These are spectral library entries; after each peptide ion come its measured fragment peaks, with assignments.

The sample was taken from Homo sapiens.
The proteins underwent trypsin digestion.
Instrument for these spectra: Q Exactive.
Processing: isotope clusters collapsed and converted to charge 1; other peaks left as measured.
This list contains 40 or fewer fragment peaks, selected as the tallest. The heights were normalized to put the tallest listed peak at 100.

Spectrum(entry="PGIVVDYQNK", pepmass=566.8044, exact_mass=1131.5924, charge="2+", mz=[101.071, 110.071, 120.081, 127.086, 129.102, 130.086, 136.075, 143.117, 147.112, 155.081, 171.112, 173.128, 175.119, 193.097, 201.123, 207.112, 221.092, 268.166, 367.233, 472.287, 476.242, 552.277, 571.354, 577.291, 667.303, 672.404, 678.340, 725.428, 766.370, 813.353, 824.497, 825.407, 865.440, 894.427, 901.417, 902.417, 912.440, 991.479, 1035.547, 1131.588], int=[17, 24, 32, 14, 40, 17, 56, 31, 22, 100, 27, 41, 40, 83, 21, 22, 25, 19, 24, 60, 13, 34, 20, 44, 21, 36, 49, 14, 26, 16, 26, 29, 51, 38, 12, 42, 87, 29, 36, 60], label=["imm Q", "", "", "a2", "y1-H2O", "y1-NH3", "imm Y", "", "y1", "b2", "", "", "", "", "", "", "", "b3", "b4", "", "", "y4", "", "", "y5", "", "", "", "y6", "", "", "", "y7", "", "", "", "", "", "y9", ""])
Estimated confidence: confident

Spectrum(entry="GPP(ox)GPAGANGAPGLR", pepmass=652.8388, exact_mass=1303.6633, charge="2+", mz=[101.071, 102.055, 110.071, 120.081, 127.086, 129.102, 130.086, 136.075, 141.102, 147.113, 155.081, 159.076, 169.096, 169.133, 171.148, 173.127, 175.118, 197.127, 201.122, 250.118, 355.068, 442.277, 493.239, 570.335, 625.319, 630.300, 684.375, 812.437, 833.398, 883.477, 980.524, 1027.467, 1037.550, 1132.559, 1150.591, 1247.639, 1286.654, 1305.697, 1689.782, 1788.841], int=[2, 2, 4, 2, 44, 14, 2, 5, 3, 4, 26, 2, 4, 2, 3, 2, 7, 2, 2, 2, 2, 7, 3, 4, 2, 3, 2, 7, 4, 3, 25, 4, 15, 2, 100, 18, 4, 19, 5, 3], label=["", "", "", "", "a2", "", "", "", "int. PA-CO", "", "b2", "", "int. PA", "", "", "", "y1", "", "", "b3-H2O", "", "y4", "b6", "y6", "", "", "y7", "y9", "", "y10", "y11", "", "y12", "", "y13", "y14", "", "", "", ""])
Estimated confidence: probable

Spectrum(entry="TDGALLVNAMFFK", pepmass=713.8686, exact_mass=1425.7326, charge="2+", mz=[101.071, 120.081, 129.102, 130.086, 136.075, 147.112, 171.076, 187.143, 189.086, 216.133, 217.081, 234.144, 274.103, 345.139, 381.211, 430.227, 440.212, 441.251, 456.171, 458.222, 473.196, 494.295, 548.308, 563.320, 572.289, 586.281, 643.329, 699.365, 757.366, 856.435, 888.556, 933.433, 969.517, 1003.583, 1037.609, 1082.601, 1131.674, 1193.623, 1210.651, 1360.743], int=[10, 21, 54, 10, 11, 22, 9, 13, 12, 8, 19, 26, 10, 14, 13, 11, 10, 18, 9, 9, 20, 100, 10, 15, 13, 20, 8, 9, 15, 49, 10, 12, 56, 16, 9, 37, 8, 16, 17, 16], label=["", "imm F", "y1-H2O", "y1-NH3", "", "y1", "", "", "a2", "", "b2", "", "b3", "b4", "", "a5", "b5-H2O", "y3", "", "b5", "", "", "", "", "y4", "", "y5", "", "y6", "y7", "", "", "y8", "", "", "y9", "", "y11-NH3", "y11", ""])
Estimated confidence: probable